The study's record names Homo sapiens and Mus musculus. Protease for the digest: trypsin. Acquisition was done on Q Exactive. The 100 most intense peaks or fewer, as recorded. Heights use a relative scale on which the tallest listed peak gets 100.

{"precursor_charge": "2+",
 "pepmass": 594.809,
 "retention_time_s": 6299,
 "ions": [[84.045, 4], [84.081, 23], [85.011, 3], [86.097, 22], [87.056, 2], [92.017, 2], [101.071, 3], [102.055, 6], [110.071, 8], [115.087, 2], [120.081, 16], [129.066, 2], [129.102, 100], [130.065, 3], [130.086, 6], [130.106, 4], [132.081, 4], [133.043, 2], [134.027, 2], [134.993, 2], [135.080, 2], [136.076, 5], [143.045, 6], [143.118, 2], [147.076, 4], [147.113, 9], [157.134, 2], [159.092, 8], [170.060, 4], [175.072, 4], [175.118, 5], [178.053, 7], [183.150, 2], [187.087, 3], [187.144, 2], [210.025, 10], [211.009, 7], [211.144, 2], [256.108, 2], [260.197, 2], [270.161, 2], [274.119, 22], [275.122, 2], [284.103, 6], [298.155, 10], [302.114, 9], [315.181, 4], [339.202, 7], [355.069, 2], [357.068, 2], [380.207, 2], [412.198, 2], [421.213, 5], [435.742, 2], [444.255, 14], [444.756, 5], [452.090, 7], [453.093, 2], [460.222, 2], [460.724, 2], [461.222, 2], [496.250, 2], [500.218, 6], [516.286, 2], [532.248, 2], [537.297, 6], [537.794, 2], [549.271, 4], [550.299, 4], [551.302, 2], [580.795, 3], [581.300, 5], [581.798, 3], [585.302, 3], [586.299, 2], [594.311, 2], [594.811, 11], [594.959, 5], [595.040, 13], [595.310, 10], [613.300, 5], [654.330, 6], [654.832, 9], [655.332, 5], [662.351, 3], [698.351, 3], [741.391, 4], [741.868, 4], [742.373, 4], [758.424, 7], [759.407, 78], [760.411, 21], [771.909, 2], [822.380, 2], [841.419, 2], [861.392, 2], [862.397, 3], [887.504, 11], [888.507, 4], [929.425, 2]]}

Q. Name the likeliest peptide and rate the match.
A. DWKPLQ[Deamidated]C[Carbamidomethyl]LK, probability 0.95

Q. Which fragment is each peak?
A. [(129.10, "y1-H2O"), (759.41, "y6"), (84.08, "immonium K-NH3"), (86.10, "immonium L/I"), (274.12, "a2"), (760.41, "y6 M+1"), (444.26, "y7(2+)"), (594.81, "p(2+)"), (887.50, "y7"), (595.31, "p(2+) M+1"), (147.11, "y1"), (302.11, "b2"), (159.09, "immonium W"), (284.10, "b2-H2O"), (537.30, "y8(2+)"), (130.09, "y1-NH3"), (500.22, "int(PLQ[Deamidated]C[Carbamidomethyl])"), (613.30, "int(PLQ[Deamidated]C[Carbamidomethyl]L)"), (444.76, "y7(2+) M+1"), (549.27, "y4"), (130.11, "y1-H2O M+1"), (888.51, "y7 M+1"), (662.35, "y5"), (275.12, "a2 M+1"), (435.74, "y7-NH3(2+)"), (537.79, "y8(2+) M+1"), (260.20, "y2"), (532.25, "y4-NH3"), (380.21, "y6(2+)"), (929.43, "b7"), (412.20, "b3-H2O"), (133.04, "immonium C(cam)")]

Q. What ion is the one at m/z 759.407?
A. Assignment for m/z 759.407: y6, i.e. the last 6 residues (PLQCLK), charge 1+.